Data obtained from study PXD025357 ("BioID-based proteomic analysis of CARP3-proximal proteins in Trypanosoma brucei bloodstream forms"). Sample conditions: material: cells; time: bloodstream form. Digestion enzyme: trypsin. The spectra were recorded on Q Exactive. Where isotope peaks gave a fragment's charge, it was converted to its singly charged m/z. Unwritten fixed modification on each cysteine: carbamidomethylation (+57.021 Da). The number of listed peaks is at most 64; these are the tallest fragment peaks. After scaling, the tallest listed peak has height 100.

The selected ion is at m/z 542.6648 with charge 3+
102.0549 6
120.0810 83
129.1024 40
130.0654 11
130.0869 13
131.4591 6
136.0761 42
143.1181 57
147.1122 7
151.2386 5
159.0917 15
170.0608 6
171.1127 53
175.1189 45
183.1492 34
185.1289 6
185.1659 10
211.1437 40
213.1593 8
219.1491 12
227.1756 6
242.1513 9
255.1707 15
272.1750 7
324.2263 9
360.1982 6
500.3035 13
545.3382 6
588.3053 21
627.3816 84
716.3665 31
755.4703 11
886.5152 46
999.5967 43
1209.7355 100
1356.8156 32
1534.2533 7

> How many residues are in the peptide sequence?
14 residues long.

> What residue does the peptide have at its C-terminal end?
Arginine [R].

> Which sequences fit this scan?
{"VAVFPLLMKPELIR": "99%"}

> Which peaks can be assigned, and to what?
y10: 1209.74
b6: 627.38
F immonium: 120.08
a2: 143.12
b2: 171.11
y7: 886.52
y1: 175.12
b9: 999.60
internal PL: 211.14
internal PL-CO: 183.15
y11: 1356.82
b9(2+): 500.30
y6: 755.47
internal PLL: 324.23
internal LL: 227.18
E immonium: 102.05

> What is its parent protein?
glycine--tRNA ligase (Tb11.01.1400, Q383W5), residues 512 to 525.

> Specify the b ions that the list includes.
b2, b6 and b9.

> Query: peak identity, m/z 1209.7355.
That peak, m/z 1209.7355, is y10: the last 10 residues (PLLMKPELIR), charge 1+.